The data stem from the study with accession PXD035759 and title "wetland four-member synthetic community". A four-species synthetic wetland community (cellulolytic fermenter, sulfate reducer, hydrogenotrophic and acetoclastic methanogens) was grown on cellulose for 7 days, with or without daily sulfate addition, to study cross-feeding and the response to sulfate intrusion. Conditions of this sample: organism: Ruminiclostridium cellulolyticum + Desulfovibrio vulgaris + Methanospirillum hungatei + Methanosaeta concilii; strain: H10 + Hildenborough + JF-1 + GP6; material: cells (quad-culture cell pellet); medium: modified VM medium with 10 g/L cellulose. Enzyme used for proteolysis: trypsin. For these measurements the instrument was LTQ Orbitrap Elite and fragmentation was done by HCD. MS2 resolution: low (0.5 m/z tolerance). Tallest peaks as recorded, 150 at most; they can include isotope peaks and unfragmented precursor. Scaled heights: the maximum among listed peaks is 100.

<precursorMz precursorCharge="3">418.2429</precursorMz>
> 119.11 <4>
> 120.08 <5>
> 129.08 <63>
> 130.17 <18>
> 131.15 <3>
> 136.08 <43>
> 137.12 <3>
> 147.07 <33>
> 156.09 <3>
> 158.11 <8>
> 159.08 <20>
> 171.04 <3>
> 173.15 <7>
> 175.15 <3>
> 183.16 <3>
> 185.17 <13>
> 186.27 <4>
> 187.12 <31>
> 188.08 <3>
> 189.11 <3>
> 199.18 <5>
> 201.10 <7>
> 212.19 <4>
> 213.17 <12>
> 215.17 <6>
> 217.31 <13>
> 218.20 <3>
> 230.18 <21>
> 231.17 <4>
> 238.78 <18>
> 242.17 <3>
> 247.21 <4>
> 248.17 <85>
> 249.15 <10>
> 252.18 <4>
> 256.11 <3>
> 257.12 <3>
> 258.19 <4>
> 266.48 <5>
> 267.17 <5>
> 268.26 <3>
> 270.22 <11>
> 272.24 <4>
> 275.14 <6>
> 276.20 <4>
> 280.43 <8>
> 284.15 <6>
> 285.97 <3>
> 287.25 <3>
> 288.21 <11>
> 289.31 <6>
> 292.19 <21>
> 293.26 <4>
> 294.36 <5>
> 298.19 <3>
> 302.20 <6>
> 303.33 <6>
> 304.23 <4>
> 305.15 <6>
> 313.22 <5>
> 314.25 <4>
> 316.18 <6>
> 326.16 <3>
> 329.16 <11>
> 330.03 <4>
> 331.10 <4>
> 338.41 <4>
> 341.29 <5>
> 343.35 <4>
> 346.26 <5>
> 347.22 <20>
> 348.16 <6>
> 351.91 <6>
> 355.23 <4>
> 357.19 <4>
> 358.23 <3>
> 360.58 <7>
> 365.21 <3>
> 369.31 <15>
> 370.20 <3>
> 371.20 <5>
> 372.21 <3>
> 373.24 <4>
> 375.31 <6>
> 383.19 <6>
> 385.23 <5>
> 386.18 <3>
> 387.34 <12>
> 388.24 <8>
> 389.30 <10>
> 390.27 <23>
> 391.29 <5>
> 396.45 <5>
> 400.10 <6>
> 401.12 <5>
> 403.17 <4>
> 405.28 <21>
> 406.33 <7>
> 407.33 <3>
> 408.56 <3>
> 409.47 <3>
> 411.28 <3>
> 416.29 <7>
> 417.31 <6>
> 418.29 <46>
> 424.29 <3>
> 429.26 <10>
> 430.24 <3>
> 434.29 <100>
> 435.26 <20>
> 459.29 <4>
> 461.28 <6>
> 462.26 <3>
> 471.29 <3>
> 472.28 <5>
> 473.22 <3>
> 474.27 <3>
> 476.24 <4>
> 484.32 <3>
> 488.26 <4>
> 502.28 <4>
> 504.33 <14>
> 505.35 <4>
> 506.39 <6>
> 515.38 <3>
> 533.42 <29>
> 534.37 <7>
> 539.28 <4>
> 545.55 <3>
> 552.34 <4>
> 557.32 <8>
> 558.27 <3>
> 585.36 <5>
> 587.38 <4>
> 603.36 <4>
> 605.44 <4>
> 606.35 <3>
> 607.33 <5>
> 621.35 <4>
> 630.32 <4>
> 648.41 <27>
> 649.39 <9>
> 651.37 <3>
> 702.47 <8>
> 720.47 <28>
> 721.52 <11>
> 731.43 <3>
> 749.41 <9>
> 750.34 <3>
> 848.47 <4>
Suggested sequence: YKIVTDVSVTK (confidence 99%)
Elemental formula: C57H97N13O18
Theoretical neutral mass: 1251.7075 Da
Bonds covered: 9 of 10
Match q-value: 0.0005
Organism: Ruminiclostridium cellulolyticum
Neutral mass: 1251.707 Da
Residues whose order the peaks leave open: Y1-K2
Matched peaks:
434.29 → y4
248.17 → y2
129.08 → y1-H2O
136.08 → Imm-Y
147.07 → y1
533.42 → y5
720.47 → b6
648.41 → y6
292.19 → b2
405.28 → b3
230.18 → y2-H2O
435.26 → y4 iso1
347.22 → y3
504.33 → b4
387.34 → b3-H2O
721.52 → b6 iso1
649.39 → y6 iso1
749.41 → y7
534.37 → y5 iso1
406.33 → b3 iso1
505.35 → b4 iso1
848.47 → y8
605.44 → b5
750.34 → y7 iso1